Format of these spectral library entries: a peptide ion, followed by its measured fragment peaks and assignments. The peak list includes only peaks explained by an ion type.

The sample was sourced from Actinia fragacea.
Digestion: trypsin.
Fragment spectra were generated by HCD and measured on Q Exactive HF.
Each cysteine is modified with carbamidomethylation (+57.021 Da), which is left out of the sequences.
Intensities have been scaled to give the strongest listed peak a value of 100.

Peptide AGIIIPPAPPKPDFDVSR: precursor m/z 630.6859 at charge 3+
    mz:101.071; relInt:4; annotation:a2
    mz:120.081; relInt:13; annotation:imm. F
    mz:141.102; relInt:4; annotation:internal PA-CO
    mz:143.117; relInt:6; annotation:internal GI-CO
    mz:167.117; relInt:3; annotation:internal PP-CO
    mz:169.096; relInt:6; annotation:internal PA
    mz:171.112; relInt:3; annotation:internal GI
    mz:175.118; relInt:4; annotation:y1
    mz:183.148; relInt:9; annotation:internal IP-CO
    mz:195.112; relInt:6; annotation:internal PP
    mz:199.179; relInt:7; annotation:internal II-CO
    mz:211.143; relInt:12; annotation:internal IP
    mz:214.154; relInt:3; annotation:a3
    mz:227.174; relInt:6; annotation:internal II
    mz:242.149; relInt:33; annotation:b3
    mz:266.149; relInt:9; annotation:internal PPA
    mz:284.195; relInt:5; annotation:internal GII
    mz:323.206; relInt:4; annotation:internal PPK
    mz:327.238; relInt:13; annotation:a4
    mz:355.233; relInt:25; annotation:b4
    mz:361.217; relInt:9; annotation:y3
    mz:579.298; relInt:45; annotation:y10^2
    mz:614.815; relInt:4; annotation:y11^2
    mz:623.312; relInt:6; annotation:y5
    mz:663.343; relInt:10; annotation:y12^2
    mz:711.868; relInt:100; annotation:y13^2
    mz:768.407; relInt:3; annotation:y14^2
    mz:835.391; relInt:9; annotation:y7
    mz:1060.538; relInt:9; annotation:y9
    mz:1157.591; relInt:14; annotation:y10
    mz:1228.623; relInt:4; annotation:y11
    mz:1325.678; relInt:7; annotation:y12
Conf.: 99%